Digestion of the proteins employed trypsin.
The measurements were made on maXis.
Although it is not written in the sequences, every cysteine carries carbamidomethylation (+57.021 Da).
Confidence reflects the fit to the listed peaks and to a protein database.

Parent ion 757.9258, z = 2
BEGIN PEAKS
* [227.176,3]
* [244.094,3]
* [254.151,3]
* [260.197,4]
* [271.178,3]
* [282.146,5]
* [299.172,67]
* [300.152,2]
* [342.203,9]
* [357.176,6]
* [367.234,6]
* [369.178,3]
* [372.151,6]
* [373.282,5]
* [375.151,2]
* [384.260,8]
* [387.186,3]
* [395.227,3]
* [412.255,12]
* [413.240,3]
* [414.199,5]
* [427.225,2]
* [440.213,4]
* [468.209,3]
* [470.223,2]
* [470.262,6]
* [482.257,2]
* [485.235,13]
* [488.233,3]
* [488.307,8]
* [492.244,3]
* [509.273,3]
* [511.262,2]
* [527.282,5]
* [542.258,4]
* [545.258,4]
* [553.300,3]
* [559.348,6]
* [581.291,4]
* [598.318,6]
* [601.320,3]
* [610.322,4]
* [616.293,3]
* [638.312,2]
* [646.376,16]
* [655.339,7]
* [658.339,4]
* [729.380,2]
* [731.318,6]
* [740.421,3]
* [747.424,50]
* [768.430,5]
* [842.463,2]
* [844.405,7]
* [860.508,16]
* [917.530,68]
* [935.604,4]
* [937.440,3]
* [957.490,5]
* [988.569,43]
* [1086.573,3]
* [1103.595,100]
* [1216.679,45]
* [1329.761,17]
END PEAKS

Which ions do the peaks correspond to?
260.197 is y2+; 373.282 is y3+; 488.307 is y4+; 559.348 is y5+; 646.376 is y6+; 747.424 is y7+; 860.508 is y8+; 917.530 is y9+; 988.569 is y10+; 1103.595 is y11+; 1216.679 is y12+; 1329.761 is y13+; 299.172 is b3+; 412.255 is b4+; 527.282 is b5+; 598.318 is b6+; 655.339 is b7+; 768.430 is b8+; 1086.573 is y11-NH3+; 282.146 is b3-NH3+; 395.227 is b4-NH3+; 509.273 is b5-H2O+; 581.291 is b6-NH3+; 638.312 is b7-NH3+; 271.178 is a3+; 384.260 is a4+; 227.176 is internal LI; 244.094 is internal DAG; 342.203 is internal LID; 357.176 is internal IDAG; 375.151 is internal TSAD; 387.186 is internal SADI; 413.240 is internal LIDA; 470.262 is internal QLID

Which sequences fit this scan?
GQLIDAGITSADILK (0.99)

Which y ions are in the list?
y2, y3, y4, y5, y6, y7, y8, y9, y10, y11, y12 and y13.

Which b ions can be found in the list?
b3, b4, b5, b6, b7 and b8.